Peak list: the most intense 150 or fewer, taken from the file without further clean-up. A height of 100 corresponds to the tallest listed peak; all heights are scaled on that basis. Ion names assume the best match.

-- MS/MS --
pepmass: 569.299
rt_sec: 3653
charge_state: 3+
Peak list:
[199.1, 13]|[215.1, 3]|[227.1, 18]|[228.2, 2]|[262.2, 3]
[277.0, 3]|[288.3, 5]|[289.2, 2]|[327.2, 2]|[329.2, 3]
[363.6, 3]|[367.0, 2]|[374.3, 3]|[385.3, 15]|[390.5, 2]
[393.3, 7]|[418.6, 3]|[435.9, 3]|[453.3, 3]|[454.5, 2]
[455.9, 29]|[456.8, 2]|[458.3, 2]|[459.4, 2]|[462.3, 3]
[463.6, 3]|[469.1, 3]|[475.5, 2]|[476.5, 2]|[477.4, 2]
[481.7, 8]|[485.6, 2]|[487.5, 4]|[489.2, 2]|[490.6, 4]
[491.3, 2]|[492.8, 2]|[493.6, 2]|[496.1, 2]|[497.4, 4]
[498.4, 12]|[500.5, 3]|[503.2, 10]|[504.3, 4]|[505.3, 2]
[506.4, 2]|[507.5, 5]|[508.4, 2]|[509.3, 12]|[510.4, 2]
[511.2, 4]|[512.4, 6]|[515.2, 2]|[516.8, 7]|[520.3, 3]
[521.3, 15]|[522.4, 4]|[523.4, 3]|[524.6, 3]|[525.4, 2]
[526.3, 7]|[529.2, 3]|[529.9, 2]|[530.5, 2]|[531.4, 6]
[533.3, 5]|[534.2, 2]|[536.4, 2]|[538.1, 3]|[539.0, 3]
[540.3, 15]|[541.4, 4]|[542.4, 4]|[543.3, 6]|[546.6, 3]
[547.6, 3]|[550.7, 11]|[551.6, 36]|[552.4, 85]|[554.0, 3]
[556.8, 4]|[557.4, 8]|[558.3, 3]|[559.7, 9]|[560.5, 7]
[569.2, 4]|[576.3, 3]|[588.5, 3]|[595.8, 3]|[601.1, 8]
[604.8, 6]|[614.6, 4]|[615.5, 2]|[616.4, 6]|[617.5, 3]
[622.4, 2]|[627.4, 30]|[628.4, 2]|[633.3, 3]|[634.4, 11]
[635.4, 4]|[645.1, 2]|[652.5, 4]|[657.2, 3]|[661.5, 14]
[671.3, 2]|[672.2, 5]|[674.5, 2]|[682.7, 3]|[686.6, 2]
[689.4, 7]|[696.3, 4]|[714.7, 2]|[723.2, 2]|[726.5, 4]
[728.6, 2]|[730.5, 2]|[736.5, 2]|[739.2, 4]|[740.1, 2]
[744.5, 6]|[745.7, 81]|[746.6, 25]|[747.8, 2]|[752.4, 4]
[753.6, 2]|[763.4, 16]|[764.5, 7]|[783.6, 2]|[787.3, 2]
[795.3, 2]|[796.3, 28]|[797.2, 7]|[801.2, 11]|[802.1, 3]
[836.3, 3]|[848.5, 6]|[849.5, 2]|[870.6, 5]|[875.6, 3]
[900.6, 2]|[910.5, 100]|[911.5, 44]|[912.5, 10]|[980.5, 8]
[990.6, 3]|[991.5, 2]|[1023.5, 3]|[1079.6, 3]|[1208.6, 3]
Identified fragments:
385.3 y(3)
498.4 y(4)
627.4 y(5)
726.5 y(6)
870.6 y(8)
509.3 y(9)²⁺
576.3 b(5)
689.4 b(6)
836.3 b(7)
980.5 b(9)
1079.6 b(10)
540.3 b(10)²⁺
1208.6 b(11)
661.5 b(12)²⁺ or a(6)
628.4 y(5) 13C
Leading candidate: LDSM(ox)ILM(ox)SGVELPIR [0.90]
Molecular formula: C73H128N18O24S2
Monoisotopic mass: 1704.8790 Da
Matched intensity: 13%
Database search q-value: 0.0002
Order taken from the database: L1-I5, S8-G9, P13-R15

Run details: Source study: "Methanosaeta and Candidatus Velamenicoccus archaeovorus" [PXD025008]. Metaproteomics of a methanogenic limonene-degrading enrichment culture containing Methanosaeta and the Omnitrophica (OP3) epibiont Candidatus Velamenicoccus archaeovorus, to study its predatory metabolism. Two replicate cultures were split by differential centrifugation into three cell fractions (10kS cells, 100S aggregates, 100S cells), each separated by SDS-PAGE into 10 gel slices. Enzyme: trypsin. The instrument was LTQ Orbitrap Velos, and the fragmentation method was CID. MS2 resolution: low (0.5 m/z tolerance).